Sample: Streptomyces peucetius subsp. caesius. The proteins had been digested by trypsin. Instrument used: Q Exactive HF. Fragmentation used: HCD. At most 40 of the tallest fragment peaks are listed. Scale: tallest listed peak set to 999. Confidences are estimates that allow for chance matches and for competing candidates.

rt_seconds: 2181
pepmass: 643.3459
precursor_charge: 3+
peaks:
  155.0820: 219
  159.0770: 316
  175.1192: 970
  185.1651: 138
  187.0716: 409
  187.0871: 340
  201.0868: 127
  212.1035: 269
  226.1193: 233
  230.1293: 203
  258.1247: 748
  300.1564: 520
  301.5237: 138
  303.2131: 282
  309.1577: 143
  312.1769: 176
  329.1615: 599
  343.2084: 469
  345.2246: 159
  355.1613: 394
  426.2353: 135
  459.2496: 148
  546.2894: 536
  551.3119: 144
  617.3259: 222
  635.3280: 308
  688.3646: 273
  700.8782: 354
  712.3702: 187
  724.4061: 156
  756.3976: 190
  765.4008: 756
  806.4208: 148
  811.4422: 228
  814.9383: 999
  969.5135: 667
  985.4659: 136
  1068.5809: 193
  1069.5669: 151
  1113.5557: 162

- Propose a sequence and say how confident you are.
  DAIVEGLRDGTLAAPHHR (prob. 0.99)

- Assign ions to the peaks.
  a2 159.0770 | y1 175.1192 | b2 187.0716 | b3 300.1564 | y2 312.1769 | y4 546.2894 | y5 617.3259 | y6 688.3646 | y13 2+ 700.8782 | y14-H2O 2+ 756.3976 | y14 2+ 765.4008 | y15-NH3 2+ 806.4208 | y15 2+ 814.9383 | b9 969.5135

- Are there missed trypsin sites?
  Cleavage was missed after R8, for a total of 1.

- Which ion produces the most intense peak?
  The ion y15 2+ accounts for m/z 814.9383: the last 15 residues (VEGLRDGTLAAPHHR), charge 2+.